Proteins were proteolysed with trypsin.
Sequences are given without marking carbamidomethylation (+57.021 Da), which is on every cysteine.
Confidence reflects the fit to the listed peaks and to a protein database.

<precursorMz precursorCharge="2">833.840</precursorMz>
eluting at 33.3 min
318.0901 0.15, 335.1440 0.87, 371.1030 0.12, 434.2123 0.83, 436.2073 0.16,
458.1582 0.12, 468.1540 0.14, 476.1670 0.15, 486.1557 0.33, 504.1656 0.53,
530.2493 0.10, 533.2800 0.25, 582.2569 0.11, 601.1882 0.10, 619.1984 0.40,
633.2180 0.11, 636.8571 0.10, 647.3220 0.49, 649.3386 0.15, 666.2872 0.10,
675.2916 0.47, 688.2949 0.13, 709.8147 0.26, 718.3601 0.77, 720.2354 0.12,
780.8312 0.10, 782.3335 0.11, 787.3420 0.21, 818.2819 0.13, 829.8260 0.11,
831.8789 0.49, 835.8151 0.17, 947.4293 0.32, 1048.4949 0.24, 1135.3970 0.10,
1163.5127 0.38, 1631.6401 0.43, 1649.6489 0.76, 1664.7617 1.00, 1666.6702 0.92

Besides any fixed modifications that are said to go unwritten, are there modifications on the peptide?
No modification to report.

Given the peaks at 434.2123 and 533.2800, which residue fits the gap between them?
gap=99.0677; residue=valine (V); residue mass=99.0684

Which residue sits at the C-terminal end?
R (arginine).

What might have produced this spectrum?
DDSWDTNDANVVCR [0.99]

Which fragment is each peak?
parent+ (1666.6702) | y2+ (335.1440) | y3+ (434.2123) | y6+ (718.3601) | b4+ (504.1656) | y5+ (647.3220) | y11++ (675.2916) | b5+ (619.1984) | y10+ (1163.5127) | b4-H2O+ (486.1557) | y8+ (947.4293) | y12-H2O++ (709.8147) | y4+ (533.2800) | y9+ (1048.4949) | b3+ (318.0901) | b6+ (720.2354) | y10++ (582.2569) | y11-H2O++ (666.2872) | b5-H2O+ (601.1882)

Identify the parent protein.
Scavenger receptor cysteine-rich domain-containing protein DMBT1 (DMBT1, Q9UGM3, Homo sapiens), residues 128 to 141.